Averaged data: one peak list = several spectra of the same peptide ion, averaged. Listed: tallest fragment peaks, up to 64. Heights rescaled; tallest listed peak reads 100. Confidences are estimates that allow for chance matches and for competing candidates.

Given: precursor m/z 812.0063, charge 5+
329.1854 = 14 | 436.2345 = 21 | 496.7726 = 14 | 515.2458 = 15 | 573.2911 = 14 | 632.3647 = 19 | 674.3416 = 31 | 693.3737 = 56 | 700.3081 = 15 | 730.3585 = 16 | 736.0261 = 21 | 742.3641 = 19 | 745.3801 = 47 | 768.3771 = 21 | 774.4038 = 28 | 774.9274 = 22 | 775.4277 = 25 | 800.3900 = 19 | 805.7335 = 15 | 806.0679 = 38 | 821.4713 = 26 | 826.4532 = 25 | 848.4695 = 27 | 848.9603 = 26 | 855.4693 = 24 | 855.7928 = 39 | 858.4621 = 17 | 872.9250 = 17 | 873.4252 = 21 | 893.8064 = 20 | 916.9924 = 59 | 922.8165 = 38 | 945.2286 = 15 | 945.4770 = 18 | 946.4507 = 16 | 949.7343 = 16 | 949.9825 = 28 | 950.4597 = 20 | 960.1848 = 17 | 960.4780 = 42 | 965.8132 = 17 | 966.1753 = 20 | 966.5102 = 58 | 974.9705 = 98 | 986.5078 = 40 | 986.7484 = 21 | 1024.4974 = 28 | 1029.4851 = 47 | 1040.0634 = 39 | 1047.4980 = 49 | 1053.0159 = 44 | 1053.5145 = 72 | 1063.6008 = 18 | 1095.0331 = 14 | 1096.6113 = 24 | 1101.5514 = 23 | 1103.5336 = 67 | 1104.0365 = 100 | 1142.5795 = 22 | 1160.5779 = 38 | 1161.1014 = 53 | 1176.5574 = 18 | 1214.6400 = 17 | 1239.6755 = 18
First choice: IFETN(+0.98)HAFSIESDSGVELFVHFGIDTVELKGEGFKR [probable, 90%]
Modified residues: deamidation on N5
Monoisotopic mass: 4054.9953 Da
Backbone bonds with an ion: 14 of 35
Organism: Escherichia coli
Stretches of unproven order: I1-I10, G15-E17, F19-V20, G23-D25, T26-V27, E28-L29, G31-R36
Fragment assignments: 693.37 -> y6, 821.47 -> y7, 1063.60 -> y9, 632.36 -> y11++, 774.93 -> y14++, 848.47 -> y15++, 916.99 -> y16++, 1040.06 -> y18++, 1096.61 -> y19++, 826.45 -> y22+++, 855.47 -> y23+++, 893.81 -> y24+++, 922.82 -> y25+++, 965.81 -> y26+++, 1103.53 -> b20-H2O++, 1104.04 -> b20-NH3++, 775.43 -> y14++ M+1, 848.96 -> y15++ M+1, 855.79 -> y23+++ M+1

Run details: Sampled organism(s): Escherichia coli. How were the ions fragmented? By HCD.